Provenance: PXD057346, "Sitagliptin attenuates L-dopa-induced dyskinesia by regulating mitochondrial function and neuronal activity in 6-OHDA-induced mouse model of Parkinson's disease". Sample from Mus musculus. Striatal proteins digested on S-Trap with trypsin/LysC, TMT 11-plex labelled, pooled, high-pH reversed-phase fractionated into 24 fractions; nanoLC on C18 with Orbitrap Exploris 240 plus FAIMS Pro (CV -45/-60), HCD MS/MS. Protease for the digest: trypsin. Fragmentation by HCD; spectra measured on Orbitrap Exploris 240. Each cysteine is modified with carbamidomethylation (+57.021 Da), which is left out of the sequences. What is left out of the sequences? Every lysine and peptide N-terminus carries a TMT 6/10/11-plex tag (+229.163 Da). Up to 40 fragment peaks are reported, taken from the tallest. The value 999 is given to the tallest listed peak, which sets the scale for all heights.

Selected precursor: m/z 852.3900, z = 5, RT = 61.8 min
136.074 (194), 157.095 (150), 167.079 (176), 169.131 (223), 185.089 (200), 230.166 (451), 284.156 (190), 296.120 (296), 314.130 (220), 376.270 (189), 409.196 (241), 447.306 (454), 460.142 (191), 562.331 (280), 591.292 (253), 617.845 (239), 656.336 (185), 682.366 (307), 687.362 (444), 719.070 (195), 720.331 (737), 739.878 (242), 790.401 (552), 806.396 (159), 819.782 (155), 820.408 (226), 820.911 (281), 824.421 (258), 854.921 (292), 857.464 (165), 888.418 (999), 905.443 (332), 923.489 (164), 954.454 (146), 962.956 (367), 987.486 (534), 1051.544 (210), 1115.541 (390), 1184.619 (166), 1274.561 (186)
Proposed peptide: VM[Oxidation]DEPAVQPSEPVSPSCDYDTETDEAKEDDAK (high)
Mass error: -13.5 ppm; Explained intensity: 79%; Bonds covered: 16 of 31; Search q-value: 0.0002; Order taken from the database: V1-D3, P5-A6, P9-Y19, A26-K27, E28-D29
Identified fragments:
136.074 194 imm Y
157.095 150 PS-CO internal
167.079 176 PS-H2O internal
169.131 223 ?
185.089 200 PS internal
230.166 451 tag ion
284.156 190 PVS internal
296.120 296 PSE-H2O internal
314.130 220 PSE internal
376.270 189 y1
409.196 241 ?
447.306 454 y2
460.142 191 PSCD internal
562.331 280 y3
591.292 253 b3
617.845 239 y7++
656.336 185 b4-CH4SO
682.366 307 y8++
687.362 444 ?
719.070 195 ?
720.331 737 b4
739.878 242 y9++
790.401 552 y10++
806.396 159 y5
819.782 155 ?
820.408 226 ?
820.911 281 ?
824.421 258 b6-CH4SO
854.921 292 y11++
857.464 165 ?
888.418 999 b6
905.443 332 y12++
923.489 164 b7-CH4SO
954.454 146 ?
962.956 367 y13++
987.486 534 b7
1051.544 210 b8-CH4SO
1115.541 390 b8
1184.619 166 ?
1274.561 186 ?